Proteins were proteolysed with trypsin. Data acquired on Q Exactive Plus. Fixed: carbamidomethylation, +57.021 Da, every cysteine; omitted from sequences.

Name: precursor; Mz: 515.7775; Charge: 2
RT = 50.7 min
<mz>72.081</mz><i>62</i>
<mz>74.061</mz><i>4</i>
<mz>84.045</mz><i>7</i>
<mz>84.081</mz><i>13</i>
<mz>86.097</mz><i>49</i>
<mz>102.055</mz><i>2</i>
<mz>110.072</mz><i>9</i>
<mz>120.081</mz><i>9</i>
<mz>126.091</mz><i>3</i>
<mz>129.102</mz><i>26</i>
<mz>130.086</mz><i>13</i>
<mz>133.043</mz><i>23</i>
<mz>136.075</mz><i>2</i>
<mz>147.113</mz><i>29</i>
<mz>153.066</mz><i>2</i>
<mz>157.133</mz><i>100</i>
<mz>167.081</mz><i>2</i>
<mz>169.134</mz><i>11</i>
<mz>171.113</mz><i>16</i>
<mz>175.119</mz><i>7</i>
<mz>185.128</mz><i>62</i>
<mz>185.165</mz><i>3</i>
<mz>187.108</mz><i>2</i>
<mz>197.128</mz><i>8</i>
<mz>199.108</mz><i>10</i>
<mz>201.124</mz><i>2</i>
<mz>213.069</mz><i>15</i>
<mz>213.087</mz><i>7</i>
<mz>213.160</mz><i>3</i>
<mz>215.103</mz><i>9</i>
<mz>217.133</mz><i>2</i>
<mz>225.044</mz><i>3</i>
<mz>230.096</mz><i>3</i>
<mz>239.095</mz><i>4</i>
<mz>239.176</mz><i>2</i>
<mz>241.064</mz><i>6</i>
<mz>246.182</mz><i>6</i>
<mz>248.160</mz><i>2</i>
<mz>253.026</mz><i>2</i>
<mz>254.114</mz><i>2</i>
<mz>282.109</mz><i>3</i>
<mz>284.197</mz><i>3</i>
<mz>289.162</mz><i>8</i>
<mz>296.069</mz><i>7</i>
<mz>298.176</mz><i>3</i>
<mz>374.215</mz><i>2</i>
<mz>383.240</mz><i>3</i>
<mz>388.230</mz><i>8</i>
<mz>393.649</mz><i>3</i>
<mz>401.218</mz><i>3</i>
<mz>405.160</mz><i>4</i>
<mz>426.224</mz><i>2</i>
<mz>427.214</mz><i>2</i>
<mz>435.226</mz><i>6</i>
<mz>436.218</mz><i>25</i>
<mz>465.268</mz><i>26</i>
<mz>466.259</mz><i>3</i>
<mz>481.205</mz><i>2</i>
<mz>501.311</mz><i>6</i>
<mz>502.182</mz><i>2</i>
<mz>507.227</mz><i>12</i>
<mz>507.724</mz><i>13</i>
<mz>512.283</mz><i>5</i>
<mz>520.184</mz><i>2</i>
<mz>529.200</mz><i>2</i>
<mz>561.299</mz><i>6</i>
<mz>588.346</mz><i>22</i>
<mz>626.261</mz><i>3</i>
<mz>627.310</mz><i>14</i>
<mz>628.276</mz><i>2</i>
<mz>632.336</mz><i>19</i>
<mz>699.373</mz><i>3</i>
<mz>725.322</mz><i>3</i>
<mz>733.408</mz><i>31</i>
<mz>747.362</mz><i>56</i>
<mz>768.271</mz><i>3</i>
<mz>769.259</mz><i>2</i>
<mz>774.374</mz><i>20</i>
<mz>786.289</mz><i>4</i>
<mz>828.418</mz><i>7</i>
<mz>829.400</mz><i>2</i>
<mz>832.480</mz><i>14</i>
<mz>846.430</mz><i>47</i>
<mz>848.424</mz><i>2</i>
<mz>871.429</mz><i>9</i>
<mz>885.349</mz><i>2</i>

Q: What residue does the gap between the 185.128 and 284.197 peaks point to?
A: A residue mass of 99.068, that of valine (V), matches the observed gap of 99.069.

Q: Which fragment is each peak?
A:
* 147.113 = y(1)
* 246.182 = y(2)
* 561.299 = y(5)
* 632.336 = y(6)
* 747.362 = y(7)
* 846.430 = y(8)
* 185.128 = b(2)
* 284.197 = b(3)
* 129.102 = y(1)-H2O
* 130.086 = y(1)-NH3
* 828.418 = y(8)-H2O
* 829.400 = y(8)-NH3
* 157.133 = a(2)
* 185.165 = int(LV-CO)
* 187.108 = int(SV)
* 213.160 = int(LV)
* 215.103 = int(VD)
* 72.081 = imm. V
* 84.081 = imm. K-NH3
* 86.097 = imm. L/I

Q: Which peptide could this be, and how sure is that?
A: ALVDANNSVK (confidence 0.90)

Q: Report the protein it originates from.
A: Laminin subunit alpha-3 (Lama3, Q61789, Mus musculus), residues 2327 to 2336.